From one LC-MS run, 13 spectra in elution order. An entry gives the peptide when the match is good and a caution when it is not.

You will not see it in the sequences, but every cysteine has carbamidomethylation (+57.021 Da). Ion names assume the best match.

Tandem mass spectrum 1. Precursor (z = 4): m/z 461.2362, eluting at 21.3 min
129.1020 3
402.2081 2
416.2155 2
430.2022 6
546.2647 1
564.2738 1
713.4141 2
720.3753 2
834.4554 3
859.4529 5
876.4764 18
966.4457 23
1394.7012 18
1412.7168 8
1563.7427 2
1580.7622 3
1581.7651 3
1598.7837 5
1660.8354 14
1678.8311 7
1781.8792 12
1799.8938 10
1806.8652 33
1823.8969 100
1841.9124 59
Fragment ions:
564.2738 → y4
720.3753 → y5 +R
876.4764 → y6 +R
1412.7168 → y10
1598.7837 → y12 +GE
430.2022 → b4
966.4457 → b8
1660.8354 → b13
546.2647 → y4-H2O
859.4529 → y6-NH3
1394.7012 → y10-H2O
1580.7622 → y12-H2O
1581.7651 → y12-NH3
402.2081 → a4
1841.9124 → parent
Plausible peptides:
  SRGEHRQDRRERPY - 0.90
Share of listed intensity explained: 49%; Bond coverage: 6 of 13; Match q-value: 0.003

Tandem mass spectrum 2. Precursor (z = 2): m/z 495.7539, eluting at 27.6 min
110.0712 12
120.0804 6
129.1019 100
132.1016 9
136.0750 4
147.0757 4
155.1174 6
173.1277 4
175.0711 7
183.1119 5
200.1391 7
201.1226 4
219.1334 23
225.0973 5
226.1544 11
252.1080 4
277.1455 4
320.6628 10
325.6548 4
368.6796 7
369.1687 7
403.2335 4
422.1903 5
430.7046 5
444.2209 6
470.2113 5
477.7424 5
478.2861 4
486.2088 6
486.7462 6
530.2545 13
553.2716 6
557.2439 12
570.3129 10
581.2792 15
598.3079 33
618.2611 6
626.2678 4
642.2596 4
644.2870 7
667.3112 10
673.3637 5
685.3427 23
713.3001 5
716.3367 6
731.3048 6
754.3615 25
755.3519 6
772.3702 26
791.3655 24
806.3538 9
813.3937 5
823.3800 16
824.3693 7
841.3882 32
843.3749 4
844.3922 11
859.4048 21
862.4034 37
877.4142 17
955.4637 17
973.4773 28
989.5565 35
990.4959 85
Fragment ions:
132.1016 → y1 +L
219.1334 → y2 +S
530.2545 → y5 +HSS
791.3655 → y7 +FN
862.4034 → y8 +A
200.1391 → b2 +KA
598.3079 → b5 +FNH
685.3427 → b6 +S
772.3702 → b7 +S
859.4048 → b8 +S
201.1226 → y2-H2O
844.3922 → y8-H2O
183.1119 → b2-NH3
444.2209 → b4-NH3
581.2792 → b5-NH3
754.3615 → b7-H2O
755.3519 → b7-NH3
841.3882 → b8-H2O
570.3129 → a5
486.7462 → parent-H2O++
990.4959 → parent
147.0757 → internal SS-CO
175.0711 → internal SS
225.0973 → internal HS
252.1080 → internal NH
470.2113 → internal AFNH
486.2088 → internal FNHS
110.0712 → immonium H
120.0804 → immonium F
Plausible peptides:
  KAFNHSSSL - 0.99
Share of listed intensity explained: 55%; Bond coverage: 7 of 8; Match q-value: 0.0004

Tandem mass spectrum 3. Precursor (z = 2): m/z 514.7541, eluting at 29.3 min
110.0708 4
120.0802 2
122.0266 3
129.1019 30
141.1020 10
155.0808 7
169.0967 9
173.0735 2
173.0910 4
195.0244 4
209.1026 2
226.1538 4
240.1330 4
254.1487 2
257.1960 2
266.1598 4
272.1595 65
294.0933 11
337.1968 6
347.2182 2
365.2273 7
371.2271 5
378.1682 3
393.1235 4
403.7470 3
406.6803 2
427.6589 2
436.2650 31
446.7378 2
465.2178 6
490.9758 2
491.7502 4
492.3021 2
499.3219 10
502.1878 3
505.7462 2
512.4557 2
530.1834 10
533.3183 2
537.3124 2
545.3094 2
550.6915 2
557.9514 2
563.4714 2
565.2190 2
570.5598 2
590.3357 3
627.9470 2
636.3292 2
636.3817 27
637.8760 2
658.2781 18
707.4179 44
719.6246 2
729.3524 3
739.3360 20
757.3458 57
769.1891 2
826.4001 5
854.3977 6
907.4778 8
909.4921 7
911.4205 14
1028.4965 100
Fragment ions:
272.1595 → y3 +PGV
169.0967 → b2 +AP
240.1330 → b3 +A
757.3458 → b10
854.3977 → b11 +P
911.4205 → b12 +G
254.1487 → y3-H2O
739.3360 → b10-H2O
141.1020 → a2
729.3524 → a10
826.4001 → a11
505.7462 → parent-H2O++
1028.4965 → parent
Plausible peptides:
  APAGSTGTGGPGV - 0.85
  TAVSHSSSPGV - 0.10
Another sequence also explains some of the peaks.
Share of listed intensity explained: 49%; Bond coverage: 5 of 12

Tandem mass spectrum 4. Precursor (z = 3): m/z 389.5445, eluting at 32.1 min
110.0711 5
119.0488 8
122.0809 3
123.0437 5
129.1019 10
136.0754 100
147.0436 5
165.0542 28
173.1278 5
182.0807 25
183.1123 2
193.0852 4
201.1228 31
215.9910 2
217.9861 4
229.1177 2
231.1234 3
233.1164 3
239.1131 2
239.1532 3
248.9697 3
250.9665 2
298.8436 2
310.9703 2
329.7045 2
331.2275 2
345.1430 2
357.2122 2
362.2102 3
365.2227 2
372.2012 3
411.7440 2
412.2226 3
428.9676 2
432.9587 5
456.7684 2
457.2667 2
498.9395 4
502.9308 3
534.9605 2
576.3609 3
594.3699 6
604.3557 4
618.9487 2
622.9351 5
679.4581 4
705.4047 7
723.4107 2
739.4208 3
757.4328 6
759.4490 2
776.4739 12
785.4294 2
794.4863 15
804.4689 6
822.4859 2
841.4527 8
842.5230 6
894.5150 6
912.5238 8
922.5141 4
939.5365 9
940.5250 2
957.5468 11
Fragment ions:
182.0807 → y1 +Y
345.1430 → y2 +Y
229.1177 → b2 +DL
357.2122 → b3 +K
723.4107 → b6 +KHT
362.2102 → b6++
822.4859 → b7 +V
411.7440 → b7++
604.3557 → b5-H2O
705.4047 → b6-H2O
804.4689 → b7-H2O
201.1228 → a2
794.4863 → a7
239.1131 → internal HT
110.0711 → immonium H
136.0754 → immonium Y
Plausible peptides:
  DLKKHTVYY - 0.98
Share of listed intensity explained: 48%; Bond coverage: 5 of 8; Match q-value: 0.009

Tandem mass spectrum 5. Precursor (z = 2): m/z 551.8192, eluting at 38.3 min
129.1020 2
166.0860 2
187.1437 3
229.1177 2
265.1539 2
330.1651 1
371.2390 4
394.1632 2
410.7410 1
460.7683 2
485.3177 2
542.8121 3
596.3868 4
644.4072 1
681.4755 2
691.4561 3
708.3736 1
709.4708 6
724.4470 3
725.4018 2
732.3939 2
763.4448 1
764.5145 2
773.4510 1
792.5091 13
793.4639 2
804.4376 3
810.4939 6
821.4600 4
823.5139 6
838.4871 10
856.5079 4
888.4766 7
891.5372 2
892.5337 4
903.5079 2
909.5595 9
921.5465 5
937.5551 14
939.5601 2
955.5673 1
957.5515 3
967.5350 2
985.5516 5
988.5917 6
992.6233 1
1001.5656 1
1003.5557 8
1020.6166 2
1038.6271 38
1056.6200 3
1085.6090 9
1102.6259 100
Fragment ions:
394.1632 → y3 +M(+15.99)EV
732.3939 → y6 +PKL
371.2390 → b3 +RLT
596.3868 → b5 +PK
709.4708 → b6 +L
856.5079 → b7 +M(+15.99)
985.5516 → b8 +E
229.1177 → y2-H2O
330.1651 → y3-CH4SO
691.4561 → b6-H2O
792.5091 → b7-CH4SO
838.4871 → b7-H2O
921.5465 → b8-CH4SO
967.5350 → b8-H2O
681.4755 → a6
957.5515 → a8
542.8121 → parent-H2O++
1102.6259 → parent
Plausible peptides:
  RLTPKLM(+15.99)EV - 0.90
Share of listed intensity explained: 53%; Bond coverage: 5 of 8; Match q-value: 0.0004

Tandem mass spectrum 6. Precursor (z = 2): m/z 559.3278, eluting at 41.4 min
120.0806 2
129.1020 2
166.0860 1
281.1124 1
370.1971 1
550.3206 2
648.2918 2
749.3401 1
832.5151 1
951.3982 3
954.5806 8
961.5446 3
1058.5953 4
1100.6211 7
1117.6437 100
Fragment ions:
961.5446 → y8
832.5151 → b7-NH3
550.3206 → parent-H2O++
1117.6437 → parent
Plausible peptides:
  RPLRNLVSY - 0.60
  something else - 0.40

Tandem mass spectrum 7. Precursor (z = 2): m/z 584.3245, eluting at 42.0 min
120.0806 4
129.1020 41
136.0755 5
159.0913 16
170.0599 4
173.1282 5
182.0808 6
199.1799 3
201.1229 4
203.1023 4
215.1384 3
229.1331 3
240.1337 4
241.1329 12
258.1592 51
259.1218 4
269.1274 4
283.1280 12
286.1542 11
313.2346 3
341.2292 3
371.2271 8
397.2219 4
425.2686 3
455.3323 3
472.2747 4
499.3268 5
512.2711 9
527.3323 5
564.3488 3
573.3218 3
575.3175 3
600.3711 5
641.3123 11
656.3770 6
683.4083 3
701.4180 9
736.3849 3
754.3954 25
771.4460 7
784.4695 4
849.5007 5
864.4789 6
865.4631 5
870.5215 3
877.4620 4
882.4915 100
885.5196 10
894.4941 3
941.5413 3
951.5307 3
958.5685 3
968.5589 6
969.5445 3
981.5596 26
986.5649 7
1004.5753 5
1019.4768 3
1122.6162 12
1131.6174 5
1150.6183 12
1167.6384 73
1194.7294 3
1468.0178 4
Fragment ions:
182.0808 → y1 +Y
283.1280 → y2 +T
512.2711 → y4 +KT
641.3123 → y5 +E
754.3954 → y6 +L
882.4915 → y7 +K
981.5596 → y8 +V
286.1542 → b2 +WV
527.3323 → b4 +KL
656.3770 → b5 +E
784.4695 → b6 +K
885.5196 → b7 +T
986.5649 → b8 +T
736.3849 → y6-H2O
864.4789 → y7-H2O
865.4631 → y7-NH3
397.2219 → b3-NH3
968.5589 → b8-H2O
969.5445 → b8-NH3
258.1592 → a2
958.5685 → a8
575.3175 → parent-H2O++
1167.6384 → parent
203.1023 → internal TT
371.2271 → internal KLE
472.2747 → internal LEKT
499.3268 → internal KLEK
136.0755 → immonium Y
159.0913 → immonium W
Plausible peptides:
  WVKLEKTTY - 0.99
Share of listed intensity explained: 69%; Bond coverage: 8 of 8; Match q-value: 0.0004

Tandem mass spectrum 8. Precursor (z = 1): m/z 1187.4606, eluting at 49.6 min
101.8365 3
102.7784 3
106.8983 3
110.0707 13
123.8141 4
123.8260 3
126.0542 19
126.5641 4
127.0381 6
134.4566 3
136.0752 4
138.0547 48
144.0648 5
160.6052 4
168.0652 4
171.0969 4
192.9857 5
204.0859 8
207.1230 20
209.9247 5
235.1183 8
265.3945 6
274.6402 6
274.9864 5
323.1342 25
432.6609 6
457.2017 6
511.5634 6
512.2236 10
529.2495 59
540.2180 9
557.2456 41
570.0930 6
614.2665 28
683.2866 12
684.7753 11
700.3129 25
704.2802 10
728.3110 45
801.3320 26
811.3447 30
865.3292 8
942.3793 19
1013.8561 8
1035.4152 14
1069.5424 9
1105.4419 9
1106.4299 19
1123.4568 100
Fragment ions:
865.3292 → y7
323.1342 → b3 +(-17.03)-QPN
557.2456 → b5 +PH
614.2665 → b6 +G
728.3110 → b7 +N
704.2802 → y6-CH4SO
801.3320 → y7-CH4SO
540.2180 → b5-NH3
811.3447 → b8-CH4SO
529.2495 → a5
700.3129 → a7
1123.4568 → parent-CH4SO
110.0707 → immonium H
136.0752 → immonium Y
Plausible peptides:
  (-17.03)-QPNPHGNM(+15.99)MY - 0.70
  (-17.03)-QPNPHGNMM(+15.99)Y - 0.20
Too few site-determining ions to place the modification firmly.

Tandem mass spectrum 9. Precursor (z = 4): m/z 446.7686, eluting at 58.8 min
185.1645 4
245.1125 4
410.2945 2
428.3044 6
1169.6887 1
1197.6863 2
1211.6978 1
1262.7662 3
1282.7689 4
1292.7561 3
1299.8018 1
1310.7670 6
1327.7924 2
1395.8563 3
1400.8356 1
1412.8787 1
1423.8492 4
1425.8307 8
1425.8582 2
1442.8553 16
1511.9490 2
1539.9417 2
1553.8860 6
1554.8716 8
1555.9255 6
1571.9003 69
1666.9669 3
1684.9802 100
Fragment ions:
245.1125 → y2 +PE
1442.8553 → y12
1571.9003 → y13 +E
1684.9802 → y14 +I
1327.7924 → b11
1539.9417 → b13 +VL
1262.7662 → y11-NH3
1425.8307 → y12-NH3
1553.8860 → y13-H2O
1554.8716 → y13-NH3
1666.9669 → y14-H2O
1310.7670 → b11-NH3
185.1645 → a2
1299.8018 → a11
1511.9490 → a13
Plausible peptides:
  VIEYARLRGIRVLPE - 0.90
Share of listed intensity explained: 87%; Bond coverage: 5 of 14; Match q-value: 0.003

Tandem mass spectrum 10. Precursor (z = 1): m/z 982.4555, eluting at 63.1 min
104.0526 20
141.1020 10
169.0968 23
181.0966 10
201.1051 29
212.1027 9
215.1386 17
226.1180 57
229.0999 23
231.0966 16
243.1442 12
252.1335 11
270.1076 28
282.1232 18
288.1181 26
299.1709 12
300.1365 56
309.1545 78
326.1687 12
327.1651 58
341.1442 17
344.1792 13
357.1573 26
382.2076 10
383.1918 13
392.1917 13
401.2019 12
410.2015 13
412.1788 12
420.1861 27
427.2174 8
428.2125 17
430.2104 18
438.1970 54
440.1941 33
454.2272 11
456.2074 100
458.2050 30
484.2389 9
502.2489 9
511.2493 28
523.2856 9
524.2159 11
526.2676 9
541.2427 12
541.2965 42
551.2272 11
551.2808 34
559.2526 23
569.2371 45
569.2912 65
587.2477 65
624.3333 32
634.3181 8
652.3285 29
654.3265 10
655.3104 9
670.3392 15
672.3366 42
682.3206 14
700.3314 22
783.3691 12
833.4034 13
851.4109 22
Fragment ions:
851.4109 → y8
229.0999 → b2 +MP
300.1365 → b3 +A
357.1573 → b4 +G
458.2050 → b5 +T
587.2477 → b6 +E
700.3314 → b7 +L
833.4034 → y8-H2O
440.1941 → b5-H2O
569.2371 → b6-H2O
682.3206 → b7-H2O
783.3691 → b8-H2O
201.1051 → a2
430.2104 → a5
559.2526 → a6
672.3366 → a7
226.1180 → internal PAG
270.1076 → internal GTE-H2O
288.1181 → internal GTE
326.1687 → internal TEL-H2O
327.1651 → internal PAGT
344.1792 → internal TEL
401.2019 → internal GTEL
456.2074 → internal PAGTE
569.2912 → internal PAGTEL
104.0526 → immonium M
Plausible peptides:
  MPAGTELTY - 0.99
Share of listed intensity explained: 56%; Bond coverage: 7 of 8; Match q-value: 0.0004

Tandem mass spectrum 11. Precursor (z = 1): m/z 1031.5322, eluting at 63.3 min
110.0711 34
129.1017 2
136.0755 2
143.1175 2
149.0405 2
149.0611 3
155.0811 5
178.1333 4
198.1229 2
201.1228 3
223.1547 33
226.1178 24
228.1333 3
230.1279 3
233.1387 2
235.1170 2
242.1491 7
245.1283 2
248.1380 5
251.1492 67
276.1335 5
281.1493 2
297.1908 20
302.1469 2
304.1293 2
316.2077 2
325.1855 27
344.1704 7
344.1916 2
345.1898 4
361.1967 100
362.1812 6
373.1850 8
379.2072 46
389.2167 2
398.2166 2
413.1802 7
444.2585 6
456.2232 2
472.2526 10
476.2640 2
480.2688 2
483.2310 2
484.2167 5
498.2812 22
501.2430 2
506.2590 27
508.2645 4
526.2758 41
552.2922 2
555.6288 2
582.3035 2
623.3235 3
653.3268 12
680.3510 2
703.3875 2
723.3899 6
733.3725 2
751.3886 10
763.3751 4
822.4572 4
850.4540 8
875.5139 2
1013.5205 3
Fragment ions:
281.1493 → y2 +VY
506.2590 → y5 +PGA
653.3268 → y6 +F
251.1492 → b2 +HL
379.2072 → b3 +Q
526.2758 → b4 +F
623.3235 → b5 +P
680.3510 → b6 +G
751.3886 → b7 +A
850.4540 → b8 +V
508.2645 → b4-H2O
733.3725 → b7-H2O
223.1547 → a2
498.2812 → a4
723.3899 → a7
822.4572 → a8
1013.5205 → parent-H2O
155.0811 → internal PG
226.1178 → internal PGA
228.1333 → internal GAV
242.1491 → internal LQ
245.1283 → internal FP
248.1380 → internal QF-CO
276.1335 → internal QF
302.1469 → internal FPG
325.1855 → internal PGAV
373.1850 → internal QFP
389.2167 → internal LQF
110.0711 → immonium H
136.0755 → immonium Y
Plausible peptides:
  HLQFPGAVY - 0.99
Share of listed intensity explained: 66%; Bond coverage: 7 of 8; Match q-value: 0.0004

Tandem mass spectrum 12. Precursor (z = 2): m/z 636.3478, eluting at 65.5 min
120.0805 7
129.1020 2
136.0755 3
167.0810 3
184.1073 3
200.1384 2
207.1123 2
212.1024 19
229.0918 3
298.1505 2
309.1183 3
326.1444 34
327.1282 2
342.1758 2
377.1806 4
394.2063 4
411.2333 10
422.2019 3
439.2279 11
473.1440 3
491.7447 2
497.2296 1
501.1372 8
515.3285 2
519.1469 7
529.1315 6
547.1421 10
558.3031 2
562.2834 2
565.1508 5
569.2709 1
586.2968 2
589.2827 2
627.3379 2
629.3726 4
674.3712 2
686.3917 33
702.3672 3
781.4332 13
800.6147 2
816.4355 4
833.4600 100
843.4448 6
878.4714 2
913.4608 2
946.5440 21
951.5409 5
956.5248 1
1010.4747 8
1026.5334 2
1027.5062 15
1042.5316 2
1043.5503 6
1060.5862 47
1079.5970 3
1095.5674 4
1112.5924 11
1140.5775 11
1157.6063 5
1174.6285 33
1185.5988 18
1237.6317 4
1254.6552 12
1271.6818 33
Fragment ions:
515.3285 → y4
629.3726 → y5 +N
686.3917 → y6 +G
833.4600 → y7 +F
946.5440 → y8 +I
1060.5862 → y9 +N
1174.6285 → y10 +N
212.1024 → b2 +PN
326.1444 → b3 +N
439.2279 → b4 +I
586.2968 → b5 +F
913.4608 → b8 +GNR
1027.5062 → b9 +N
1140.5775 → b10 +L
816.4355 → y7-NH3
1043.5503 → y9-NH3
1157.6063 → y10-NH3
309.1183 → b3-NH3
422.2019 → b4-NH3
569.2709 → b5-NH3
1010.4747 → b9-NH3
562.2834 → b10-NH3++
184.1073 → a2
298.1505 → a3
411.2333 → a4
558.3031 → a5
1112.5924 → a10
627.3379 → parent-H2O++
1271.6818 → parent
229.0918 → internal NN
342.1758 → internal NNI
120.0805 → immonium F
Plausible peptides:
  PNNIFGNRNLL - 0.99
Share of listed intensity explained: 76%; Bond coverage: 10 of 10; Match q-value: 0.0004

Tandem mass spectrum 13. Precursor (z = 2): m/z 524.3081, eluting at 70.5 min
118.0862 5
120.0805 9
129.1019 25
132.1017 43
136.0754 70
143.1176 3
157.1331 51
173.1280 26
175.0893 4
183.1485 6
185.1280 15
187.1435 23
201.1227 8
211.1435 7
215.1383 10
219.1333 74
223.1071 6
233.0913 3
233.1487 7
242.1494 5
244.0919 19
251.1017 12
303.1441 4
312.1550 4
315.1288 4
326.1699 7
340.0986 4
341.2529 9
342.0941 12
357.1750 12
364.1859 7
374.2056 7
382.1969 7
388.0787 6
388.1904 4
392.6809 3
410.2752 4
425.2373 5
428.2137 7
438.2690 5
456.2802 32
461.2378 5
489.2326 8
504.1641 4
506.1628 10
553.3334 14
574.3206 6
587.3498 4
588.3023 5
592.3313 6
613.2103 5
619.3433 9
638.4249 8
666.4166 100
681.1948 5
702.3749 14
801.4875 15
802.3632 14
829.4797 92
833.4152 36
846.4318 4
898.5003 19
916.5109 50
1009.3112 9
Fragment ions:
132.1017 → y1 +I
219.1333 → y2 +S
382.1969 → y3 +Y
592.3313 → y5 +PL
341.2529 → b3 +KLV
456.2802 → b4 +D
553.3334 → b5 +P
666.4166 → b6 +L
829.4797 → b7 +Y
916.5109 → b8 +S
201.1227 → y2-H2O
364.1859 → y3-H2O
574.3206 → y5-H2O
438.2690 → b4-H2O
898.5003 → b8-H2O
638.4249 → a6
801.4875 → a7
183.1485 → internal PL-CO
211.1435 → internal PL
223.1071 → internal YS-CO
233.0913 → internal YS-H2O
251.1017 → internal YS
312.1550 → internal VDP
326.1699 → internal DPL
374.2056 → internal PLY
425.2373 → internal LVDP
461.2378 → internal PLYS
489.2326 → internal DPLY
136.0754 → immonium Y
Plausible peptides:
  KLVDPLYSI - 0.99
Share of listed intensity explained: 63%; Bond coverage: 6 of 8; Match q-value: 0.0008

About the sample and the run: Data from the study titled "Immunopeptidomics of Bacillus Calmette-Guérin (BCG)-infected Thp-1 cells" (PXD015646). Digestion enzyme: none used. The measurements were made on Orbitrap Fusion Lumos.